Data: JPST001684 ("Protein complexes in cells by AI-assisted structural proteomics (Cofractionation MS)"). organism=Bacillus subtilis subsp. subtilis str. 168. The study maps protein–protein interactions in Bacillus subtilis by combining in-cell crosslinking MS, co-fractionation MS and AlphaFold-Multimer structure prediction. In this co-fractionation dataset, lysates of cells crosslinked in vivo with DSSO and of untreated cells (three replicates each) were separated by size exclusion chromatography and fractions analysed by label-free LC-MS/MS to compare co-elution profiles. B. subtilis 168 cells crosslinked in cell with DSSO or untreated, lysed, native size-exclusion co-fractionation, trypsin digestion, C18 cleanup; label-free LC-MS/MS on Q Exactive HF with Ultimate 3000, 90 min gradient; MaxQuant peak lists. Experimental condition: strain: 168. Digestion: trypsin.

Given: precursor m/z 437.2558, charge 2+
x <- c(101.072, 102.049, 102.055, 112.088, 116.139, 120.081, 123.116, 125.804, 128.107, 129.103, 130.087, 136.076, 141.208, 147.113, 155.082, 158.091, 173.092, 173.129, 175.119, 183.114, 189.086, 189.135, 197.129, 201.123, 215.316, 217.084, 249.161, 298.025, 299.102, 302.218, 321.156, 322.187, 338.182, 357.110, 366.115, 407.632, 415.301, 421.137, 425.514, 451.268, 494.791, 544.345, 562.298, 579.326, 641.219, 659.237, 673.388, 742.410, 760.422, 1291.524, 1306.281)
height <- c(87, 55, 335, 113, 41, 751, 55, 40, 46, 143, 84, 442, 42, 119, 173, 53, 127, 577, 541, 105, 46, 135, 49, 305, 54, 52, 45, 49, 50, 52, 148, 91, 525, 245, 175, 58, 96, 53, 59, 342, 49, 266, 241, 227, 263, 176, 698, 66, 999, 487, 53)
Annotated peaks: 189.135 [y1], 302.218 [y2], 415.301 [y3], 544.345 [y4], 673.388 [y5], 760.422 [y6], 201.123 [b2], 742.410 [y6-H2O], 183.114 [b2-H2O], 173.129 [a2], 102.055 [Imm-E]
Best hit: LSEELLR[Methyl]
Reliability: 45%
Other contenders: LSEE[Methyl]LLR (confidence 25%)
The peaks do not settle the modification site.
Neutral mass: 872.497 Da